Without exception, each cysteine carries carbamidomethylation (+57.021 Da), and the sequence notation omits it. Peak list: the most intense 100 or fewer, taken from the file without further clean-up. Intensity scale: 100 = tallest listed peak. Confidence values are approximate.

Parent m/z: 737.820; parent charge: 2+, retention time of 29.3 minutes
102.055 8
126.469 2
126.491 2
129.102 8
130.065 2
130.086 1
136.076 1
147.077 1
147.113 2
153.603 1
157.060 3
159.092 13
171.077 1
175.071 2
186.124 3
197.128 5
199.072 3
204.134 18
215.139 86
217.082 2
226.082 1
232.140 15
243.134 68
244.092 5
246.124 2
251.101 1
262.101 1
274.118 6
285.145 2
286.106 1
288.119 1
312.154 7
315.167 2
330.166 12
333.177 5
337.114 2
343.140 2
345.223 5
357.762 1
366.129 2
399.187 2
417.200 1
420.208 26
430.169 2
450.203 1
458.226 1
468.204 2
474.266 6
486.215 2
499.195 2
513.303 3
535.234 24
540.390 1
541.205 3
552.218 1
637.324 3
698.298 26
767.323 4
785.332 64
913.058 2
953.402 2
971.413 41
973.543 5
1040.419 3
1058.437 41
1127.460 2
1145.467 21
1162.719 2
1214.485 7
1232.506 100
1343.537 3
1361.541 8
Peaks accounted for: 102.055 [immonium E], 129.102 [y1-H2O+], 130.086 [y1-NH3+], 136.076 [immonium Y], 147.077 [int(SS-CO)], 147.113 [y1+], 157.060 [int(SS-H2O)], 159.092 [immonium W], 175.071 [int(SS)], 186.124 [y2-H2O+], 199.072 [int(ES-H2O)], 204.134 [y2+], 215.139 [a2+], 217.082 [int(ES)], 243.134 [b2+], 246.124 [int(SW-CO)], 251.101 [int(SY)], 274.118 [int(SW)], 312.154 [b3-H2O+], 315.167 [y3-H2O+], 330.166 [b3+], 333.177 [y3+], 366.129 [int(SYD)], 399.187 [b4-H2O+], 417.200 [b4+], 420.208 [y4+], 535.234 [y5+], 698.298 [y6+], 767.323 [y7-H2O+], 785.332 [y7+], 953.402 [y8-H2O+], 971.413 [y8+], 1058.437 [y9+], 1127.460 [y10-H2O+], 1145.467 [y10+], 1214.485 [y11-H2O+], 1232.506 [y11+], 1343.537 [y12-H2O+], 1361.541 [y12+]
First choice: LESSSWSYDSEGK [99%]
Chemical formula: C63H91N15O26 | Calculated mass: 1473.6260 Da | Cleavages seen: 12 of 12 | Protein: alpha-glucosidase (SMACR_05780, A0A8S8ZEP9) | Location: 1157-1169 | Taxon: Sordaria macrospora | Measured neutral mass: 1473.625 Da | Order not shown by the fragments: none

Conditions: The specimen is from Sordaria macrospora. Recorded for this sample: strain: R19027 (wild type); genotype: wild type; genome: PRJNA391581; material: mycelium; time: 7 days; medium: BMM liquid medium; method: trypsin digestion, pH 8. The protein sample was treated with trypsin for digestion.